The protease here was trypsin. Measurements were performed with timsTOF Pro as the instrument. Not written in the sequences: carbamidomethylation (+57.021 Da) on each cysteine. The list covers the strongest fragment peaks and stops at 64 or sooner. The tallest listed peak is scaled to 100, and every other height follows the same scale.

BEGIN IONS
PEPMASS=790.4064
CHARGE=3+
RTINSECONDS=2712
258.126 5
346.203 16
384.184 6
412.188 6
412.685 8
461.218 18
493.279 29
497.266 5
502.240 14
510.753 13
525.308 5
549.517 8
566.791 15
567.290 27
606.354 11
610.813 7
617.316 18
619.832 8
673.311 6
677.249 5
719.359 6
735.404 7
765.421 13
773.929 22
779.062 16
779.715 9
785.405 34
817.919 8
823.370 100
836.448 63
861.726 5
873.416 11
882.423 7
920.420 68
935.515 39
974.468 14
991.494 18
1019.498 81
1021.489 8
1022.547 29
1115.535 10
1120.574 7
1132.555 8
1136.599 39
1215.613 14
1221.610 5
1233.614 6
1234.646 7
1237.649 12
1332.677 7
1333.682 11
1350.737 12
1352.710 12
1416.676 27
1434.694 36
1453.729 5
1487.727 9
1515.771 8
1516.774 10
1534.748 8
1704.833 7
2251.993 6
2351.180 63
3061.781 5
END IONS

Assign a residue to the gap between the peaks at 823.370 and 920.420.
Subtraction gives 97.050, which matches the residue mass of proline (P) (97.053).

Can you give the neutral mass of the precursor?
Computed: 2368.197 Da. Method: (m/z − 1.00728) × 3.

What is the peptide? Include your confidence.
HQSLNENPVLTNSVTEIFAQK - near certain, 99%

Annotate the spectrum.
{"b7": 823.370, "b9": 1019.498, "b8": 920.420, "y7": 836.448, "y8": 935.515, "y10": 1136.599, "b13": 1434.694, "y4": 493.279, "y9": 1022.547, "b13-H2O": 1416.676, "y14^2": 773.929, "b11^2": 617.316, "a9": 991.494, "y3": 346.203, "b10^2": 566.791, "b11-H2O": 1215.613, "y14-NH3^2": 765.421, "y11": 1237.649, "y12": 1350.737, "y5": 606.354, "y12-NH3": 1333.682, "b16-H2O^2": 873.416, "b14-H2O iso1": 1516.774, "b10-NH3": 1115.535, "b14-H2O": 1515.771, "b10": 1132.555, "b15^2": 817.919, "y11-NH3^2": 610.813, "b16^2": 882.423, "y6": 735.404, "b7^2": 412.188, "b11": 1233.614}

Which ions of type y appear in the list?
y3, y4, y5, y6, y7, y8, y9, y10, y11, y12 and y14.

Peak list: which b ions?
b7, b8, b9, b10, b11, b13, b15 and b16.

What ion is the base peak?
The signal at m/z 823.370 is annotated b7: the first 7 residues (HQSLNEN), charge 1+.

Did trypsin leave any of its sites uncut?
Zero.